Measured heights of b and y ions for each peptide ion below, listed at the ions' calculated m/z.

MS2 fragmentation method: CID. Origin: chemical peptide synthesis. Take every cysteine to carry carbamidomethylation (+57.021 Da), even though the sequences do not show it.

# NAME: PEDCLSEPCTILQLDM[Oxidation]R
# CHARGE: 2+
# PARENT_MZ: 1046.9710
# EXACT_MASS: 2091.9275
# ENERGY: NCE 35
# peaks
{322.1544, 65} y2+
{342.1296, 59} b3+
{437.1813, 52} y3+
{502.1602, 35} b4+
{503.2735, 2} y8++
{550.2654, 52} y4+
{615.2443, 96} b5+
{631.8152, 4} y10++
{678.3239, 73} y5+
{696.3365, 2} y11++
{702.2763, 31} b6+
{739.8525, 20} y12++
{791.4080, 272} y6+
{796.3945, 9} y13++
{831.3189, 237} b7+
{876.4099, 34} y14++
{904.4921, 47} y7+
{928.3717, 8} b8+
{933.9233, 17} y15++
{1005.5397, 67} y8+
{1088.4023, 5} b9+
{1165.5704, 15} y9+
{1189.4500, 27} b10+
{1262.6232, 1000} y10+
{1302.5341, 125} b11+
{1391.6658, 133} y11+
{1415.6182, 120} b12+
{1478.6978, 191} y12+
{1543.6768, 43} b13+
{1591.7819, 25} y13+
{1656.7607, 34} b14+
{1751.8125, 9} y14+
{1771.7877, 117} b15+
{1866.8395, 4} y15+
{1918.8231, 17} b16+
END

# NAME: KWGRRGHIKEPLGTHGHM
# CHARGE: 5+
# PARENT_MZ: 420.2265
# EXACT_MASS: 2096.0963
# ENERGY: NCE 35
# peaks
{144.0623, 1} y2++
{150.0583, 66} y1+
{158.0944, 1} b2++
{161.0707, 1} y4+++
{176.7729, 1} b4+++
{241.1024, 95} y4++
{251.4551, 4} y7+++
{283.8060, 105} y8+++
{287.1172, 26} y2+
{291.6263, 23} y5++
{293.5001, 7} b7+++
{315.1815, 9} b2+
{320.1370, 121} y6++
{326.8203, 4} y9+++
{331.1947, 31} b8+++
{342.7063, 7} b5++
{344.1387, 71} y3+
{369.5186, 44} y10+++
{371.2170, 12} b6++
{372.2030, 9} b3+
{373.8931, 120} b9+++
{376.6790, 48} y7++
{407.2133, 161} y11+++
{425.2054, 100} y8++
{439.7465, 121} b7++
{449.2582, 34} b11+++
{452.8996, 17} y12+++
{481.1976, 1000} y4+
{486.9529, 38} b12+++
{489.7267, 28} y9++
{496.2885, 73} b8++
{505.9600, 56} b13+++
{523.9404, 7} y14+++
{528.3041, 67} b4+
{539.6426, 18} b14+++
{553.7742, 18} y10++
{560.3359, 132} b9++
{575.9741, 9} y15+++
{582.2453, 15} y5+
{585.3289, 25} b15+++
{594.9813, 9} y16+++
{604.3361, 37} b16+++
{610.3162, 6} y11++
{624.8572, 73} b10++
{639.2668, 86} y6+
{650.0223, 3} b17+++
{673.3837, 15} b11++
{678.8457, 3} y12++
{684.4052, 2} b5+
{707.3564, 2} y13++
{729.9257, 3} b12++
{741.4267, 2} b6+
{752.3508, 14} y7+
{758.4364, 1} b13++
{785.4070, 1} y14++
{808.9603, 1} b14++
{849.4036, 4} y8+
{863.4575, 1} y15++
{877.4897, 1} b15++
{878.4856, 1} b7+
{906.0004, 1} b16++
{974.5299, 1} b17++
{978.4462, 1} y9+
{991.5697, 1} b8+
{1119.6647, 1} b9+
END

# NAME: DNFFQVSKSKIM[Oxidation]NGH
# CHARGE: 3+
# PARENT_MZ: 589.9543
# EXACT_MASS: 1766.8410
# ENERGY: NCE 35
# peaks
{213.0982, 77} y2+
{230.0771, 205} b2+
{237.5919, 8} y4++
{294.1339, 30} y5++
{327.1411, 47} y3+
{358.1814, 29} y6++
{377.1456, 152} b3+
{401.6974, 53} y7++
{465.7449, 43} y8++
{474.1765, 102} y4+
{483.7376, 69} b8++
{509.2609, 178} y9++
{524.2140, 156} b4+
{527.2536, 143} b9++
{558.7952, 372} y10++
{591.3011, 13} b10++
{622.8244, 178} y11++
{652.2725, 87} b5+
{696.3586, 1000} y12++
{715.3556, 91} y6+
{721.3608, 52} b12++
{751.3409, 93} b6+
{769.8928, 764} y13++
{778.3823, 70} b13++
{802.3876, 106} y7+
{806.8931, 126} b14++
{838.3730, 34} b7+
{930.4825, 11} y8+
{966.4680, 17} b8+
{1017.5146, 37} y9+
{1053.5000, 21} b9+
{1116.5830, 15} y10+
{1181.5950, 10} b10+
{1244.6416, 1} y11+
END

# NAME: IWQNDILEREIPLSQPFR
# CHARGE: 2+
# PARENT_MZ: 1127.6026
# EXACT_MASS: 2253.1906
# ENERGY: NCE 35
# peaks
{322.1874, 1} y2+
{419.2401, 63} y3+
{428.2292, 14} b3+
{542.2722, 22} b4+
{547.2987, 14} y4+
{584.8091, 20} b9++
{621.8513, 123} y10++
{634.3307, 52} y5+
{657.2991, 26} b5+
{686.3726, 14} y11++
{705.8724, 8} b11++
{747.4148, 28} y6+
{754.3988, 31} b12++
{770.3832, 21} b6+
{799.4567, 1000} y13++
{844.4676, 479} y7+
{854.4568, 11} b14++
{856.9702, 76} y14++
{883.4672, 9} b7+
{913.9916, 23} y15++
{918.4861, 17} b15++
{957.5516, 267} y8+
{967.0125, 8} b16++
{1012.5098, 21} b8+
{1040.5468, 20} b17++
{1071.0605, 181} y17++
{1086.5942, 199} y9+
{1168.6110, 69} b9+
{1242.6953, 120} y10+
{1297.6536, 205} b10+
{1410.7375, 228} b11+
{1484.8220, 3} y12+
{1507.7904, 3} b12+
{1620.8744, 77} b13+
{1826.9760, 3} y15+
{1835.9650, 98} b15+
{1933.0178, 2} b16+
END

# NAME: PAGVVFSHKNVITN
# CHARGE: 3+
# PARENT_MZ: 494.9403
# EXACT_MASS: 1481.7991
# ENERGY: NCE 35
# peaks
{169.0972, 118} b2+
{226.1186, 74} b3+
{234.1084, 464} y2+
{325.1870, 195} b4+
{347.1925, 50} y3+
{398.2110, 89} b8++
{424.2554, 173} b5+
{446.2609, 48} y4+
{462.2585, 31} b9++
{519.2800, 127} b10++
{530.2827, 42} y9++
{560.3038, 49} y5+
{568.8142, 405} b11++
{571.3239, 190} b6+
{625.3562, 926} b12++
{629.3511, 55} y11++
{657.8619, 921} y12++
{658.3559, 1000} b7+
{675.8801, 687} b13++
{688.3988, 102} y6+
{693.3804, 532} y13++
{795.4148, 50} b8+
{825.4577, 43} y7+
{912.4897, 37} y8+
{923.5098, 18} b9+
{1037.5527, 9} b10+
{1059.5582, 14} y9+
{1136.6211, 8} b11+
{1158.6266, 1} y10+
{1257.6949, 1} y11+
END

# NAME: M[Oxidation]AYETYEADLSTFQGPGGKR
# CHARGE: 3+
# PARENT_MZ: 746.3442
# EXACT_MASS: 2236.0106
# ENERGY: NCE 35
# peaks
{219.0798, 57} b2+
{257.6584, 5} y5++
{286.1692, 2} y6++
{303.2139, 15} y2+
{350.1985, 5} y7++
{360.2354, 14} y3+
{382.1431, 204} b3+
{417.2568, 9} y4+
{474.2565, 14} y9++
{511.1857, 82} b4+
{514.3096, 43} y5+
{571.3311, 70} y6+
{574.3146, 90} y11++
{612.2334, 109} b5+
{631.8280, 85} y12++
{667.3466, 141} y13++
{699.3896, 61} y7+
{731.8679, 383} y14++
{775.2967, 53} b6+
{813.3995, 603} y15++
{846.4581, 49} y8+
{863.9234, 822} y16++
{904.3393, 33} b7+
{928.4447, 1000} y17++
{947.5057, 88} y9+
{1031.9568, 23} b19++
{1034.5377, 45} y10+
{1045.4949, 175} y19++
{1090.4033, 44} b9+
{1147.6218, 24} y11+
{1203.4874, 15} b10+
{1262.6488, 7} y12+
{1290.5194, 14} b11+
{1333.6859, 24} y13+
END

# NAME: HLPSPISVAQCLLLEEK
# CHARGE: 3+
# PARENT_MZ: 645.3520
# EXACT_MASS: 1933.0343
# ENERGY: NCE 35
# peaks
{203.1026, 1} y3++
{218.1212, 1} b4++
{251.1503, 23} b2+
{266.6476, 13} b5++
{276.1554, 134} y2+
{316.1867, 1} y5++
{323.1896, 9} b6++
{348.2030, 3} b3+
{366.7056, 35} b7++
{405.1980, 459} y3+
{416.2398, 104} b8++
{435.2350, 30} b4+
{451.7584, 382} b9++
{452.7440, 109} y7++
{515.7877, 54} b10++
{516.7733, 98} y8++
{518.2820, 494} y4+
{532.2878, 9} b5+
{552.2919, 125} y9++
{595.8030, 231} b11++
{601.8261, 39} y10++
{631.3661, 180} y5+
{652.3450, 117} b12++
{701.8842, 9} y12++
{708.8870, 1000} b13++
{732.4039, 67} b7+
{744.4502, 116} y6+
{750.4105, 6} y13++
{831.4723, 337} b8+
{902.5094, 58} b9+
{904.4808, 202} y7+
{1030.5680, 34} b10+
{1032.5394, 227} y8+
{1103.5765, 88} y9+
{1190.5986, 5} b11+
{1202.6449, 8} y10+
{1289.6770, 10} y11+
{1303.6827, 6} b12+
{1402.7610, 1} y12+
{1416.7667, 8} b13+
{1529.8508, 2} b14+
END

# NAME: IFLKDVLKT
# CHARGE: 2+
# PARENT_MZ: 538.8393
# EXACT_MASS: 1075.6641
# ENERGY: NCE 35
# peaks
{248.1605, 141} y2+
{261.1598, 416} b2+
{288.1736, 2} y5++
{309.1865, 1} b5++
{352.2211, 3} y6++
{361.2445, 35} y3+
{374.2438, 75} b3+
{408.7631, 156} y7++
{415.2627, 2} b7++
{460.3130, 155} y4+
{479.3102, 418} b8++
{482.2973, 338} y8++
{502.3388, 49} b4+
{575.3399, 126} y5+
{617.3657, 194} b5+
{703.4349, 208} y6+
{716.4341, 157} b6+
{816.5189, 565} y7+
{829.5182, 1000} b7+
{957.6132, 78} b8+
{963.5873, 55} y8+
END

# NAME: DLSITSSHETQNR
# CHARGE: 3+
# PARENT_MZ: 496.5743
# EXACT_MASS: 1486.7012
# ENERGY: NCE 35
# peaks
{175.1190, 1} y1+
{209.1139, 32} y3++
{229.1183, 80} b2+
{259.6377, 1} y4++
{289.1619, 2} y2+
{316.1503, 26} b3+
{324.1590, 1} y5++
{392.6884, 3} y6++
{417.2205, 4} y3+
{421.2061, 2} b8++
{429.2344, 11} b4+
{436.2045, 14} y7++
{479.7205, 31} y8++
{485.7274, 32} b9++
{518.2681, 4} y4+
{530.2443, 234} y9++
{530.2820, 234} b5+
{536.2513, 4} b10++
{586.7864, 91} y10++
{600.2806, 1} b11++
{617.3141, 3} b6+
{630.3024, 1000} y11++
{647.3107, 4} y5+
{686.8444, 6} y12++
{704.3461, 1} b7+
{784.3696, 1} y6+
{841.4050, 1} b8+
{970.4476, 1} b9+
{1071.4952, 1} b10+
END

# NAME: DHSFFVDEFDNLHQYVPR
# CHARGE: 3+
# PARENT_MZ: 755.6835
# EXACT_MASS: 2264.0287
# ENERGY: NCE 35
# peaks
{244.1004, 4} b4++
{253.0931, 192} b2+
{267.6554, 7} y4++
{272.1717, 123} y2+
{317.6346, 2} b5++
{340.1252, 56} b3+
{367.1689, 7} b6++
{371.2401, 58} y3+
{400.2141, 79} y6++
{424.6823, 5} b7++
{456.7561, 15} y7++
{487.1936, 31} b4+
{489.2036, 5} b8++
{513.7776, 124} y8++
{534.3035, 123} y4+
{571.2911, 35} y9++
{620.2513, 13} b10++
{634.2620, 59} b5+
{644.8253, 60} y10++
{662.3621, 170} y5+
{677.2728, 12} b11++
{709.3466, 195} y11++
{733.3304, 124} b6+
{733.8148, 124} b12++
{766.8600, 104} y12++
{799.4210, 184} y6+
{802.3442, 39} b13++
{816.3943, 243} y13++
{848.3574, 53} b7+
{866.3735, 21} b14++
{889.9285, 423} y14++
{912.5050, 30} y7+
{947.9052, 47} b15++
{963.4626, 705} y15++
{977.4000, 31} b8+
{1006.9787, 1000} y16++
{1026.5480, 52} y8+
{1045.9658, 9} b17++
{1124.4684, 9} b9+
{1141.5748, 27} y9+
{1239.4952, 32} b10+
{1288.6433, 13} y10+
{1353.5382, 14} b11+
{1417.6859, 9} y11+
{1466.6223, 15} b12+
{1532.7129, 5} y12+
{1631.7812, 2} y13+
END

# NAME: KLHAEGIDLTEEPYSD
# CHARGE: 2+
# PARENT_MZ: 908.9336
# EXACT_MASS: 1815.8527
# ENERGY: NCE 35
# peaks
{379.2452, 25} b3+
{384.1401, 43} y3+
{450.2823, 23} b4+
{481.1929, 592} y4+
{489.2744, 3} b9++
{579.3250, 55} b5+
{604.3195, 20} b11++
{610.2355, 88} y5+
{636.3464, 16} b6+
{668.8408, 70} b12++
{717.3672, 110} b13++
{739.2781, 25} y6+
{749.4304, 190} b7+
{788.3441, 2} y14++
{798.8989, 487} b14++
{840.3257, 90} y7+
{842.4149, 574} b15++
{844.8861, 6} y15++
{864.4574, 194} b8+
{953.4099, 90} y8+
{977.5414, 222} b9+
{1068.4368, 58} y9+
{1078.5891, 158} b10+
{1181.5209, 8} y10+
{1207.6317, 271} b11+
{1238.5424, 34} y11+
{1336.6743, 1000} b12+
{1367.5848, 25} y12+
{1433.7271, 2} b13+
{1438.6221, 29} y13+
{1575.6809, 33} y14+
{1596.7904, 5} b14+
{1688.7650, 3} y15+
END

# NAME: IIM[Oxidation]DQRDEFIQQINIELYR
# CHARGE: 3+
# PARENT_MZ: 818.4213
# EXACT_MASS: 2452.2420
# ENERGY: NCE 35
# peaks
{338.1823, 139} y2+
{374.2108, 25} b3+
{387.2024, 10} b6++
{404.2216, 2} y6++
{451.2664, 234} y3+
{489.2378, 22} b4+
{509.2371, 26} b8++
{524.7929, 65} y8++
{580.3090, 599} y4+
{582.7713, 239} b9++
{588.8222, 137} y9++
{617.2963, 17} b5+
{639.3134, 268} b10++
{645.3643, 81} y10++
{693.3930, 215} y5+
{703.3427, 391} b11++
{718.8984, 48} y11++
{767.3719, 1000} b12++
{773.3975, 60} b6+
{783.4197, 68} y12++
{807.4359, 855} y6+
{823.9140, 14} b13++
{880.9354, 129} b14++
{888.4244, 22} b7+
{918.9838, 45} y14++
{920.5200, 545} y7+
{937.4775, 552} b15++
{983.0131, 53} y15++
{1001.9988, 320} b16++
{1017.4670, 95} b8+
{1040.5265, 135} y16++
{1048.5786, 395} y8+
{1058.5408, 229} b17++
{1114.0442, 234} y17++
{1140.0725, 197} b18++
{1164.5354, 260} b9+
{1170.5863, 7} y18++
{1176.6372, 286} y9+
{1277.6195, 308} b10+
{1289.7212, 35} y10+
{1405.6780, 76} b11+
{1533.7366, 16} b12+
{1646.8207, 2} b13+
{1873.9476, 1} b15+
END